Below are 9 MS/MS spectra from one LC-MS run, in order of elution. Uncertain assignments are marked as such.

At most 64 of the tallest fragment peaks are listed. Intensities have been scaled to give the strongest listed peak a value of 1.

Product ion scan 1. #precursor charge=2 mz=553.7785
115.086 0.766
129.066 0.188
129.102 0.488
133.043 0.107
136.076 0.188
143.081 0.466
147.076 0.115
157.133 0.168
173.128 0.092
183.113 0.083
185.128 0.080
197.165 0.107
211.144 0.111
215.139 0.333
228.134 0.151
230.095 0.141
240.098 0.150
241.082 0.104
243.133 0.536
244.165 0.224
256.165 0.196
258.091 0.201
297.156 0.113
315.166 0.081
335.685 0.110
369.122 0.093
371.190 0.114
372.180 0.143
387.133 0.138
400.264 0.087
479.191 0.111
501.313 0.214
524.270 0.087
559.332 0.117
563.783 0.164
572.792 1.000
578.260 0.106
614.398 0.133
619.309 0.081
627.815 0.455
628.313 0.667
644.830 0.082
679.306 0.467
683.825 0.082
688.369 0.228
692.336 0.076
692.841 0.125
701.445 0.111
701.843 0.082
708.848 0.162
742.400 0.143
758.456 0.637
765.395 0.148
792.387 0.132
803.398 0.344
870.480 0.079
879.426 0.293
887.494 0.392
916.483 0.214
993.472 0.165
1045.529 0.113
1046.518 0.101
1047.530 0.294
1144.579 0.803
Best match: INSITVDNCK (90%)
Ions assigned: 479.191 is y4, 578.260 is y5 +V, 679.306 is y6 +T, 792.387 is y7 +I, 879.426 is y8 +S, 993.472 is y9 +N, 228.134 is b2 +IN, 315.166 is b3 +S, 129.102 is y1-H2O, 297.156 is b3-H2O

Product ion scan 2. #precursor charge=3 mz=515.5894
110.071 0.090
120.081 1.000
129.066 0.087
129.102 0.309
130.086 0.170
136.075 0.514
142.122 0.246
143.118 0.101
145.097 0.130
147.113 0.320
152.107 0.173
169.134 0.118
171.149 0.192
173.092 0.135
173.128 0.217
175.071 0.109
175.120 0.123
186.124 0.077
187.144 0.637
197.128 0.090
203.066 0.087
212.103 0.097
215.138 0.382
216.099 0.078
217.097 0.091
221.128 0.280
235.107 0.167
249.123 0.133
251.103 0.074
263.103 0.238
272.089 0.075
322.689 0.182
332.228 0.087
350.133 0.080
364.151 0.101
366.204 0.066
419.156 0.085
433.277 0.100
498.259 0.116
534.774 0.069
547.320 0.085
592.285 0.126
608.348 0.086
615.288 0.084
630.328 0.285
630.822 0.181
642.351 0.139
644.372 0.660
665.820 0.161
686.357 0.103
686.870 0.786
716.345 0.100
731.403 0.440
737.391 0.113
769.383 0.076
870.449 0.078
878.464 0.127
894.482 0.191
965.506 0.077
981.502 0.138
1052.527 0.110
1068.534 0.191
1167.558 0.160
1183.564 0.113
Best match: unassigned

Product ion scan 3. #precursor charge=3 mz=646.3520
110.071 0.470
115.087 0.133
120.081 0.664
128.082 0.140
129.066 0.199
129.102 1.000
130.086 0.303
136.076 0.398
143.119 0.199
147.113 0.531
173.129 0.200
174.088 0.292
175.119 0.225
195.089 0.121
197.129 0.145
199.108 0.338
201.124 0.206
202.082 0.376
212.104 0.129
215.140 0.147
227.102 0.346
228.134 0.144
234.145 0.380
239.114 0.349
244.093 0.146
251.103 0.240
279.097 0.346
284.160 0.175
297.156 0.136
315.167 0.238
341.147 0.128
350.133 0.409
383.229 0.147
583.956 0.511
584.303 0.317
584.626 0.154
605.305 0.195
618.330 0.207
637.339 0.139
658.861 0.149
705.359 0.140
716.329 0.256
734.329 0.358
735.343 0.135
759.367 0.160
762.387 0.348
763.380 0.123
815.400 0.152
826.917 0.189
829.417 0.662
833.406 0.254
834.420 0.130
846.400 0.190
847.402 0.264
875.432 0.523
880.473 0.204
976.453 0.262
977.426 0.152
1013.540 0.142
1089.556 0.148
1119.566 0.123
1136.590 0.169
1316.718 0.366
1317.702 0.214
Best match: THPSVVPGCIAFSLPQRK (25%)
Ions assigned: 147.113 is y1 +K, 1316.718 is y12, 658.861 is y12²⁺, 239.114 is b2 +TH, 212.104 is b4²⁺ +PS, 605.305 is b12²⁺, 705.359 is b14²⁺ +SL, 129.102 is y1-H2O, 130.086 is y1-NH3, 110.071 is imm(H), 120.081 is imm(F)

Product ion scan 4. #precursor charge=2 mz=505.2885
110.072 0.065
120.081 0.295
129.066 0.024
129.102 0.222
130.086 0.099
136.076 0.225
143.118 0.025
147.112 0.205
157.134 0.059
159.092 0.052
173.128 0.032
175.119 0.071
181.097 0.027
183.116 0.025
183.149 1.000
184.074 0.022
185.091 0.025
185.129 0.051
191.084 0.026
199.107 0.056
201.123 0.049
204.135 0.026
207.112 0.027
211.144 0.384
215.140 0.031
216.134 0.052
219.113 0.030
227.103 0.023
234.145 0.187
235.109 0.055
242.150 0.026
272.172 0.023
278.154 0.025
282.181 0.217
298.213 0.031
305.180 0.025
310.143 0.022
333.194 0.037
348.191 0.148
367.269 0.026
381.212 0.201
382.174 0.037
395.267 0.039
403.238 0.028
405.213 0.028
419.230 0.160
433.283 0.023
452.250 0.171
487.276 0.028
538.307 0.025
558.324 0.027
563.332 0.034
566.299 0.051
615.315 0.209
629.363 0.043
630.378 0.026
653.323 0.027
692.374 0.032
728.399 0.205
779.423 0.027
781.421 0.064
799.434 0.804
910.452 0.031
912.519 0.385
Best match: PLALYAFSK (99%)
Protein match: Aldehyde dehydrogenase family 3 member B1 (Aldh3b1, Q80VQ0) | Protein positions: 361-369 | Species: Mus musculus
Ions assigned: 147.112 is y1 +K, 234.145 is y2 +S, 381.212 is y3 +F, 452.250 is y4 +A, 615.315 is y5 +Y, 728.399 is y6 +L, 799.434 is y7 +A, 912.519 is y8 +L, 211.144 is b2 +PL, 282.181 is b3 +A, 395.267 is b4 +L, 558.324 is b5 +Y, 629.363 is b6 +A, 129.102 is y1-H2O, 130.086 is y1-NH3, 216.134 is y2-H2O, 781.421 is y7-H2O, 183.149 is a2, 367.269 is a4, 157.134 is internal LA-CO, 185.129 is internal LA, 207.112 is internal YA-CO, 219.113 is internal AF, 235.109 is internal YA, 298.213 is internal LAL, 348.191 is internal ALY, 382.174 is internal YAF, 419.230 is internal ALYA, 120.081 is imm(F), 136.076 is imm(Y)

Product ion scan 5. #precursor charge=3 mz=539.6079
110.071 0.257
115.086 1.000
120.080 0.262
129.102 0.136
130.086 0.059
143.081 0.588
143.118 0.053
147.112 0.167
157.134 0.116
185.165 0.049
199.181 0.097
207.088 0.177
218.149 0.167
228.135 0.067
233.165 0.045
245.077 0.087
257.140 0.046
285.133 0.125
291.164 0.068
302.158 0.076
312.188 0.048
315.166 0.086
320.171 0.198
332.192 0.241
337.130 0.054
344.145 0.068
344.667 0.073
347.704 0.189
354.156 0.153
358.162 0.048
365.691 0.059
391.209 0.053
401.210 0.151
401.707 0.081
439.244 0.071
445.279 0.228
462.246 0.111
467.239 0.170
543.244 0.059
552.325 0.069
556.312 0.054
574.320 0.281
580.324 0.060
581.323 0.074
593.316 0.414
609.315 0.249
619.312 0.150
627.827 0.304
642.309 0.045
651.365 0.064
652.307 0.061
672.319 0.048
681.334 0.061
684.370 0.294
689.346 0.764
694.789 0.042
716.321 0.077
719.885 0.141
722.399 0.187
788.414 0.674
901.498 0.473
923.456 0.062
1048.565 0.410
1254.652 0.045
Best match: AALC[+57.0215]H[+15.9949]FIVDELNAK (70%)
Ions assigned: 147.112 is y1 +K, 218.149 is y2 +A, 332.192 is y3 +N, 445.279 is y4 +L, 574.320 is y5 +E, 689.346 is y6 +D, 788.414 is y7 +V, 901.498 is y8 +I, 1048.565 is y9 +F, 681.334 is y11²⁺ +C[+57.0215]H[+15.9949], 143.081 is b2 +AA, 716.321 is b6, 129.102 is y1-H2O, 130.086 is y1-NH3, 315.166 is y3-NH3, 556.312 is y5-H2O, 672.319 is y6-NH3, 115.086 is a2, 228.135 is internal LN, 245.077 is internal DE, 344.145 is internal VDE, 358.162 is internal DEL, 110.071 is imm(H), 120.080 is imm(F)

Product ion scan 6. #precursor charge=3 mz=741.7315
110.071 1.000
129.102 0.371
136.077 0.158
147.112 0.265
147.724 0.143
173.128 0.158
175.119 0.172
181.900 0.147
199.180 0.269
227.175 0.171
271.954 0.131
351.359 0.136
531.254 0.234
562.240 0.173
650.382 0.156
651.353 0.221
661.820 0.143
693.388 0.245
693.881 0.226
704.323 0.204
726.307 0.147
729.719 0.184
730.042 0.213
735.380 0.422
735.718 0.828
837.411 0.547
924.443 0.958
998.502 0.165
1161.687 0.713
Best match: LLLLRGYAFNHSADFETVR at M+1 (90%)
Ions assigned: 175.119 is y1 +R, 651.353 is y5, 837.411 is y7 +AD, 924.443 is y8 +S, 531.254 is y9²⁺ +H, 661.820 is y11²⁺ +FN, 998.502 is y17²⁺, 227.175 is b2 +LL, 1161.687 is b10, 693.388 is b12²⁺ +HS, 199.180 is a2, 735.380 is p-H2O³⁺, 735.718 is p-NH3³⁺, 110.071 is imm(H), 136.077 is imm(Y)

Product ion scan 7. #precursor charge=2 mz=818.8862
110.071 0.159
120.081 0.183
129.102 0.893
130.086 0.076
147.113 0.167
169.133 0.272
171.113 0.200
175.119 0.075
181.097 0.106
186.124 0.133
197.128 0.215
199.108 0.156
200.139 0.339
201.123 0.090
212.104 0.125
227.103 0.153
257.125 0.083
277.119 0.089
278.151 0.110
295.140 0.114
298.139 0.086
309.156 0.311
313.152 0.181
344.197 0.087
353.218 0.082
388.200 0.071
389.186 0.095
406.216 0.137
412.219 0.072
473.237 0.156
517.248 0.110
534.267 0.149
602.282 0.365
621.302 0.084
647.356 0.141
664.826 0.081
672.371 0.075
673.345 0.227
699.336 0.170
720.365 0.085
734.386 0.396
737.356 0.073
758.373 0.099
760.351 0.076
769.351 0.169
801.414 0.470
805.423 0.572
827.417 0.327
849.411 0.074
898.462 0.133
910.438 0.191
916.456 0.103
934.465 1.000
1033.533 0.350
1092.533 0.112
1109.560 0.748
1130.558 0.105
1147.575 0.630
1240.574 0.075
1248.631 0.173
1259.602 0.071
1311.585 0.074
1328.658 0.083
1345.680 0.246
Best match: VPEANSSW[+31.9898]MDTVIR (35%)
Ions assigned: 175.119 is y1 +R, 734.386 is y6, 1240.574 is y10, 769.351 is y13²⁺ +PEA, 197.128 is b2 +VP, 760.351 is y13-H2O²⁺, 169.133 is a2

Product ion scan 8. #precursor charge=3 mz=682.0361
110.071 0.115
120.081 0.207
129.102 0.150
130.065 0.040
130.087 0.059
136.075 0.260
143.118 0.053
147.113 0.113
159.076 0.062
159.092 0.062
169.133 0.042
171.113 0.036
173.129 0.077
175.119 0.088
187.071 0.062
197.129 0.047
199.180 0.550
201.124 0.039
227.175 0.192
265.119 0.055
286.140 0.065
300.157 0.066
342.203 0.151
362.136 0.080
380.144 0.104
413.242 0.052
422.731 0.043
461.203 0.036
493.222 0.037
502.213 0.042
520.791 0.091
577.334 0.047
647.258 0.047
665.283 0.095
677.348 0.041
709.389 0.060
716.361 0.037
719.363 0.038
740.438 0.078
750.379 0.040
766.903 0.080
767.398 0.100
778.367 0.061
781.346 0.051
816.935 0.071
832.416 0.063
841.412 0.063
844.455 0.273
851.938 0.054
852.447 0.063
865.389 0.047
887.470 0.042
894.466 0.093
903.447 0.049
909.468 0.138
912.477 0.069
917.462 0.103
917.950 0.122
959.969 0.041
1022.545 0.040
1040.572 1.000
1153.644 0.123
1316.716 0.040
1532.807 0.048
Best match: LLDAVDTYIPVPTRDLDK (99%)
Protein match: Elongation factor Tu, mitochondrial (Tufm, Q8BFR5) | Protein positions: 239-256 | Species: Mus musculus
Ions assigned: 147.113 is y1 +K, 844.455 is y7, 422.731 is y7²⁺, 1040.572 is y9 +PV, 520.791 is y9²⁺, 1153.644 is y10 +I, 577.334 is y10²⁺, 1316.716 is y11 +Y, 709.389 is y12²⁺ +T, 1532.807 is y13 +D, 766.903 is y13²⁺, 909.468 is y16²⁺ +DAV, 227.175 is b2 +LL, 342.203 is b3 +D, 413.242 is b4 +A, 129.102 is y1-H2O, 130.087 is y1-NH3, 199.180 is a2, 1022.545 is p²⁺, 143.118 is internal AV-CO, 159.076 is internal DA-CO, 169.133 is internal PV-CO, 171.113 is internal AV, 187.071 is internal DA, 197.129 is internal PV, 265.119 is internal TY, 286.140 is internal DAV, 300.157 is internal LDA, 362.136 is internal DTY-H2O, 380.144 is internal DTY, 136.075 is imm(Y), 767.398 is y13²⁺ M+1

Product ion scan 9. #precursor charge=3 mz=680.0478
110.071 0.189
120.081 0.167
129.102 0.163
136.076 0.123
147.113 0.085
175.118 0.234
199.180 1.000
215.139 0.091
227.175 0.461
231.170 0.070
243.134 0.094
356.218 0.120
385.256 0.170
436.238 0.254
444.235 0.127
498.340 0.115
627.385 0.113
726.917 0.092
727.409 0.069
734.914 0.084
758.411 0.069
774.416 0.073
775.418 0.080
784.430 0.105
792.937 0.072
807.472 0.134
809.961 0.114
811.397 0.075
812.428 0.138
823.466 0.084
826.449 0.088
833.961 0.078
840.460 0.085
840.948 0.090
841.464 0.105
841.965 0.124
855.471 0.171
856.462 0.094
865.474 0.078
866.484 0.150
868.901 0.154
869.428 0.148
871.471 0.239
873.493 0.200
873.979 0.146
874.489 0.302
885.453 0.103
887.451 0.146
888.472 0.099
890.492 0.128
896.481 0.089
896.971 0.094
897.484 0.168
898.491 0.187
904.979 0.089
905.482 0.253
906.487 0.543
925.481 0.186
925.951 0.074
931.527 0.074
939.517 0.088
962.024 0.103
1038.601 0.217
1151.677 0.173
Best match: LLEVDNRVVLP[+15.9949]M[+15.9949]ELPIR (75%)
Ions assigned: 175.118 is y1 +R, 385.256 is y3 +PI, 498.340 is y4 +L, 627.385 is y5 +E, 774.416 is y6 +M[+15.9949], 444.235 is y7²⁺ +P[+15.9949], 734.914 is y12²⁺, 841.965 is y14²⁺ +VD, 906.487 is y15²⁺ +E, 227.175 is b2 +LL, 356.218 is b3 +E, 840.460 is b7, 939.517 is b8 +V, 1038.601 is b9 +V, 1151.677 is b10 +L, 823.466 is y7-CH4SO, 809.961 is y14-CH4SO²⁺, 874.489 is y15-CH4SO²⁺, 897.484 is y15-H2O²⁺, 199.180 is a2, 215.139 is internal LE-CO, 243.134 is internal LE

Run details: Species listed for the study: Homo sapiens and Mus musculus. Recorded for this sample: strain: C57BL/6; material: cerebellum; genotype: wild type; extract: whole tissue lysate (8 M urea); method: Orbitrap Exploris 480. The proteins had been digested by trypsin. Acquired with HCD fragmentation.